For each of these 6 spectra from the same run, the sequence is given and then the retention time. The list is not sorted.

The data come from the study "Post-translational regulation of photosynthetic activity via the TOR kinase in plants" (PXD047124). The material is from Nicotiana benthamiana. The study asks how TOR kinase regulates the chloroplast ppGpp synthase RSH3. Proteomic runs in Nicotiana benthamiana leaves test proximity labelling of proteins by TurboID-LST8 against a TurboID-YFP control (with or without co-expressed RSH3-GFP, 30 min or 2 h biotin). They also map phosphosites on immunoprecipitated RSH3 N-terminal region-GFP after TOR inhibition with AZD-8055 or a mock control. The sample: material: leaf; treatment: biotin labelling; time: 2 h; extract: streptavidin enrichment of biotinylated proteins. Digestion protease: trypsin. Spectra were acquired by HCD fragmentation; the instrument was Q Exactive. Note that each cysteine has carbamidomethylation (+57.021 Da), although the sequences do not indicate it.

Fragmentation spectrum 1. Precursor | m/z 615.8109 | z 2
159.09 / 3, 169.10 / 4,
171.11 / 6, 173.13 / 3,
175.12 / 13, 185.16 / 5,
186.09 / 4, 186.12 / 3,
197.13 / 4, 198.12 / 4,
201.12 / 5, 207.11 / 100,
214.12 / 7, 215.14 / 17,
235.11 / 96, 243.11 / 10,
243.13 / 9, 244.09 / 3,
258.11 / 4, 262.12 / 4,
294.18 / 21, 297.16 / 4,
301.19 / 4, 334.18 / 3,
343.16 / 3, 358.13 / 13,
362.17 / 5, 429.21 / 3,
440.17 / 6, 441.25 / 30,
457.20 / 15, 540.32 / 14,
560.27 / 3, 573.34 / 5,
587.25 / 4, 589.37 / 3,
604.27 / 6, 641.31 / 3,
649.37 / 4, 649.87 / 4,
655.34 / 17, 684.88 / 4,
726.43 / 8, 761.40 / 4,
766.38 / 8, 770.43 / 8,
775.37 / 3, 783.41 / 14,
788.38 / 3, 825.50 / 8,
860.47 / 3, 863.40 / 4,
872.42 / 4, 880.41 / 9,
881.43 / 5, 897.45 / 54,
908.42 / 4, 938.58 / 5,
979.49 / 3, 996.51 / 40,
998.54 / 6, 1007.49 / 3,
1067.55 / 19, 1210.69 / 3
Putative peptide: YAVNQDVFFK, 99%
Peaks accounted for: 171.11: internal AV | 186.12: internal VN-CO | 207.11: a2 | 214.12: internal VN | 235.11: b2 | 243.11: internal NQ | 244.09: internal QD | 294.18: y2 | 334.18: b3 | 343.16: internal QDV | 358.13: internal NQD | 362.17: internal DVF | 441.25: y3 | 457.20: internal VNQD | 540.32: y4 | 655.34: y5 | 766.38: y6-NH3 | 783.41: y6 | 880.41: y7-NH3 | 897.45: y7 | 979.49: y8-NH3 | 996.51: y8 | 1067.55: y9
RT (min): 32.7

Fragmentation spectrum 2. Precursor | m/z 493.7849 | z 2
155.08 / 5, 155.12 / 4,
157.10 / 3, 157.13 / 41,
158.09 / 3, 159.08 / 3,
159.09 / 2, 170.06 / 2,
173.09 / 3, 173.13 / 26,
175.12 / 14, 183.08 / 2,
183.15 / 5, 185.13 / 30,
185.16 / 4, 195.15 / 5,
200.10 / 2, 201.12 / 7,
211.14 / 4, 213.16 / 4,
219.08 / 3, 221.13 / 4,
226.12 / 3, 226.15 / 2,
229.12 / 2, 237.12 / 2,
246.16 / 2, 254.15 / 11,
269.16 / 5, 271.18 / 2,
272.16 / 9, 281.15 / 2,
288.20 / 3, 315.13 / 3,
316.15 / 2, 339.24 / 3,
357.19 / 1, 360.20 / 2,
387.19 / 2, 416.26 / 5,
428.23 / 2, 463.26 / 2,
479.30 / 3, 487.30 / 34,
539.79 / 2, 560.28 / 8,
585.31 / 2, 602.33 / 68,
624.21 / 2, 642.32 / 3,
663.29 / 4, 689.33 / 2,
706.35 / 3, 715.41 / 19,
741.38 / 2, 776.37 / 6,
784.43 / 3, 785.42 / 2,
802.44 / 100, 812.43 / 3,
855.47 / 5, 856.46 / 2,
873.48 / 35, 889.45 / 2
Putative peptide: LASIDAQLR, 99%
Peaks accounted for: 157.13: a2 | 158.09: y1-NH3 | 159.08: internal AS | 173.13: internal SI-CO | 175.12: y1 | 185.13: b2 | 200.10: internal AQ | 201.12: internal SI | 229.12: internal ID | 254.15: b3-H2O | 271.18: y2-NH3 | 272.16: b3 | 288.20: y2 | 315.13: internal DAQ | 316.15: internal SID | 387.19: internal ASID | 416.26: y3 | 487.30: y4 | 602.33: y5 | 715.41: y6 | 784.43: y7-H2O | 785.42: y7-NH3 | 802.44: y7 | 855.47: y8-H2O | 873.48: y8
RT (min): 23.6

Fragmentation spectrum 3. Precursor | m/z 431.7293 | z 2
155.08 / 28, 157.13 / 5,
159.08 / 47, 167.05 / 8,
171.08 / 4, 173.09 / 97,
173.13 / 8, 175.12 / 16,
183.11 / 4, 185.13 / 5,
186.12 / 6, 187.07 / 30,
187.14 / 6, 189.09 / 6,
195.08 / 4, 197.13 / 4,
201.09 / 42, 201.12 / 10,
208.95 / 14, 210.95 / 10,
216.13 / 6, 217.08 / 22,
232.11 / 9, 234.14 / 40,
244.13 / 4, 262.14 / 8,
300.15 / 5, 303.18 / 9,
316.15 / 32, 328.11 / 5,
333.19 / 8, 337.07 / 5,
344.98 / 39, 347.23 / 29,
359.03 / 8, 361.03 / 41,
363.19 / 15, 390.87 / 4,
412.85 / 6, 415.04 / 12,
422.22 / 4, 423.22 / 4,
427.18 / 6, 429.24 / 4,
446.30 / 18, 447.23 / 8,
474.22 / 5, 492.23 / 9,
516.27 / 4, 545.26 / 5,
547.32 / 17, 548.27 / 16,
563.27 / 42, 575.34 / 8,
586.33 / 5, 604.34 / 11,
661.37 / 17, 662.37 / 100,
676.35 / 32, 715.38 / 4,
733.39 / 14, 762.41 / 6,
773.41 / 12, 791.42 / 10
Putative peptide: AESEVLSK, 99%
Peaks accounted for: 173.09: a2 | 201.09: b2 | 216.13: y2-H2O | 234.14: y2 | 316.15: internal SEV | 347.23: y3 | 429.24: internal SEVL | 446.30: y4 | 575.34: y5 | 662.37: y6 | 773.41: y7-H2O | 791.42: y7
Probably mixed in: DALAETDK, charge 2, m/z 431.71; its peaks: 187.07: b2 | 262.14: y2 | 300.15: b3 | 363.19: y3 | 492.23: y4 | 563.27: y5 | 676.35: y6
RT (min): 12.8

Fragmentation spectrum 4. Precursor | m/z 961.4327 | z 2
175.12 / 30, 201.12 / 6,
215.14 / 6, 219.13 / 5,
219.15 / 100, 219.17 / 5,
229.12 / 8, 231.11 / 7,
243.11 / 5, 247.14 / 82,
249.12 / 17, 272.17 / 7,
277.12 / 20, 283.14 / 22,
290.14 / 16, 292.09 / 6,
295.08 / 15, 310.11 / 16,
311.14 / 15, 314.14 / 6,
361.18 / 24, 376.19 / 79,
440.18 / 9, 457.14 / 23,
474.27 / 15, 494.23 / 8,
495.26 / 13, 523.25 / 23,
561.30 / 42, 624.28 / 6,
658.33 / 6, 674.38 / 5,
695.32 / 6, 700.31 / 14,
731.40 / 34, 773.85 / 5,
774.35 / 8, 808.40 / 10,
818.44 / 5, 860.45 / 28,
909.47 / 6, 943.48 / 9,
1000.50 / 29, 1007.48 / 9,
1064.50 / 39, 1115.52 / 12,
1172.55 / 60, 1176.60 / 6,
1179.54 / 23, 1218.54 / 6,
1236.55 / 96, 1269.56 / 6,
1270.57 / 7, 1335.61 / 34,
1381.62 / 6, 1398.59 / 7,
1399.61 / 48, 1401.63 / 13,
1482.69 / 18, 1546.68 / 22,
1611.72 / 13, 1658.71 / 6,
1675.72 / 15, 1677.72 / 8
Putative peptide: FVEFYGDGM(+15.99)EGLSLADR, 99%
Peaks accounted for: 175.12: y1 | 201.12: internal LS | 219.15: a2 | 229.12: internal VE | 247.14: b2 | 249.12: internal EF-CO | 277.12: internal EF | 283.14: internal FY-CO | 290.14: y2 | 311.14: internal FY | 361.18: y3 | 376.19: b3 | 440.18: internal EFY | 474.27: y4 | 495.26: a4 | 523.25: b4 | 561.30: y5 | 674.38: y6 | 700.31: y13 2+ | 731.40: y7 | 773.85: y14 2+ | 774.35: y14 2+ 13C | 860.45: y8 | 943.48: y9-CH4SO | 1000.50: y10-CH4SO | 1007.48: y9 | 1064.50: y10 | 1115.52: y11-CH4SO | 1172.55: y12-CH4SO | 1179.54: y11 | 1218.54: y12-H2O | 1236.55: y12 | 1335.61: y13-CH4SO | 1381.62: y13-H2O | 1399.61: y13 | 1482.69: y14-CH4SO | 1546.68: y14 | 1611.72: y15-CH4SO | 1658.71: y15-NH3 | 1675.72: y15
RT (min): 40.0

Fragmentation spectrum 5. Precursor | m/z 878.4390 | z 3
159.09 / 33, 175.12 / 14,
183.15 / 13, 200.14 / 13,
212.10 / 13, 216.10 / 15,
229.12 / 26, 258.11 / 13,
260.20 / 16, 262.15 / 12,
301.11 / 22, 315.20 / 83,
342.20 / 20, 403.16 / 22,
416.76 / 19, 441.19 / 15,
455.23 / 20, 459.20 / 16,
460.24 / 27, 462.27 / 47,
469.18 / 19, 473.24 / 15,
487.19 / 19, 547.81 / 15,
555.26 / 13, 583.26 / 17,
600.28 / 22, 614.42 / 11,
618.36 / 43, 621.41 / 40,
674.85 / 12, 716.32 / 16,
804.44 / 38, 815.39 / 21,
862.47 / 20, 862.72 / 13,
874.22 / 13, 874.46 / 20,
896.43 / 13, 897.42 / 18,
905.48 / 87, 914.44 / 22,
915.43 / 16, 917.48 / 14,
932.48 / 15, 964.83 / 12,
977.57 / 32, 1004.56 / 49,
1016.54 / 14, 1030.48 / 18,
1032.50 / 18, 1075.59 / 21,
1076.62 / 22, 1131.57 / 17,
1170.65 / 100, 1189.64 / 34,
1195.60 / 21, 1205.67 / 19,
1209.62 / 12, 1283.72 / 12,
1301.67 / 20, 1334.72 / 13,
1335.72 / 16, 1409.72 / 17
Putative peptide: EGNWISNISQTDVNAVTWGVFPAK, 99%
Peaks accounted for: 159.09: immonium W | 200.14: y2-H2O | 301.11: b3 | 315.20: y3 | 459.20: a4 | 462.27: y4 | 469.18: b4-H2O | 487.19: b4 | 583.26: b5-NH3 | 600.28: b5 | 618.36: y6 | 804.44: y7 | 896.43: b8-H2O | 897.42: b8-NH3 | 905.48: y8 | 914.44: b8 | 1004.56: y9 | 1075.59: y10 | 1189.64: y11
Probably mixed in: EYQEEVSEFLQLIK, charge 2, m/z 877.95; its peaks: 260.20: y2 | 614.42: y5 | 977.57: y8 | 1205.67: y10 | 1334.72: y11
RT (min): 53.0

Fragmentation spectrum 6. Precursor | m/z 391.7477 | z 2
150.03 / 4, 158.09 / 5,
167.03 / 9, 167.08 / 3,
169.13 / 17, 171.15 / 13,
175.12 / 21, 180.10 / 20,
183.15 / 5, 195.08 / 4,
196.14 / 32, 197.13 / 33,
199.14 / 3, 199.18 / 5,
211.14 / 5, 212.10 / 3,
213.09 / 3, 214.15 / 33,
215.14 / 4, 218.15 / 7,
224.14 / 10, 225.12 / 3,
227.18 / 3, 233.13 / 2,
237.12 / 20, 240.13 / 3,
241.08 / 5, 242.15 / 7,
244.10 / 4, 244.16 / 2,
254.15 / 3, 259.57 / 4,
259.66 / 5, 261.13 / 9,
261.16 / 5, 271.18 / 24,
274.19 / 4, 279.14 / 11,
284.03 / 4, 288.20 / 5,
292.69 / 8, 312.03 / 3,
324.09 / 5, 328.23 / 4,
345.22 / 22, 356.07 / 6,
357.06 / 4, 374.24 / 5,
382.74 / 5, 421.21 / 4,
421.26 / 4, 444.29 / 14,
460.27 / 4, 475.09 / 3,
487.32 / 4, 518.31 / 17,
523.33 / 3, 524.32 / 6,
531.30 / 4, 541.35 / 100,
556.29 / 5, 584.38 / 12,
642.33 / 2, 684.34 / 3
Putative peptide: QLPVGLR, 99%
Peaks accounted for: 158.09: y1-NH3 | 169.13: internal PV-CO | 175.12: y1 | 183.15: internal LP-CO | 197.13: internal PV | 211.14: internal LP | 214.15: a2 | 224.14: b2-H2O | 225.12: b2-NH3 | 242.15: b2 | 254.15: internal PVG | 271.18: y5 2+ | 288.20: y2 | 345.22: y3 | 382.74: p-H2O 2+ | 444.29: y4 | 524.32: y5-NH3 | 541.35: y5
RT (min): 23.3